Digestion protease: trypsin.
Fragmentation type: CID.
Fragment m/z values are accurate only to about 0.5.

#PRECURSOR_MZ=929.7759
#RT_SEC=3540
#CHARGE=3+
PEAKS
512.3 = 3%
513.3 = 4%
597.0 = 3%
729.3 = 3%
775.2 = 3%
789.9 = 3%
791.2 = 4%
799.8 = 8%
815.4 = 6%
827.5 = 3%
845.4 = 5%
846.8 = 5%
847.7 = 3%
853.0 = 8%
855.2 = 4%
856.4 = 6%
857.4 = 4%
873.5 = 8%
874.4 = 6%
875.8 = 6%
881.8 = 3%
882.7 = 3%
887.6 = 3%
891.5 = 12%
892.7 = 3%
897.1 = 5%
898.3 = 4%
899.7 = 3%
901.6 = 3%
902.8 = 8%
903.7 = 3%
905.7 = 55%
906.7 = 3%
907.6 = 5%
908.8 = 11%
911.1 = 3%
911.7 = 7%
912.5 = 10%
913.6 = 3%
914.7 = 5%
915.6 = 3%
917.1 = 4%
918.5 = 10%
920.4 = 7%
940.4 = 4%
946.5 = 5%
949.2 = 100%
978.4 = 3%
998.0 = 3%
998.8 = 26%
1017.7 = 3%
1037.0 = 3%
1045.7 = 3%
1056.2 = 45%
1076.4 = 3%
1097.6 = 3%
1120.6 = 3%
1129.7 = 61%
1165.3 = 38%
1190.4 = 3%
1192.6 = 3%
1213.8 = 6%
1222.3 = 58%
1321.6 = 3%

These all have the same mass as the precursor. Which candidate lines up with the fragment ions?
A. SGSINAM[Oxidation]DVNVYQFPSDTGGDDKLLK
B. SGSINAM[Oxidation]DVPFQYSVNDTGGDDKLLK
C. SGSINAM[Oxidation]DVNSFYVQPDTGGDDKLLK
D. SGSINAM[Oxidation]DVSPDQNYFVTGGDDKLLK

D; SGSINAM[Oxidation]DVSPDQNYFVTGGDDKLLK.

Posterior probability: 0.99
Assigned peaks: y17^2 (949.2), y20^2 (1129.7), y22^2 (1222.3), y16^2 (905.7), y19^2 (1056.2), y21^2 (1165.3), y18^2 (998.8), b9 (891.5), b17-H2O^2 (912.5), y14^2 (799.8), b9-H2O (873.5), y8 (845.4), y9 (946.5), b6-NH3 (513.3), y10 (1045.7), y8-H2O (827.5), y11 (1192.6), b10 (978.4), b12 (1190.4), b6-H2O (512.3)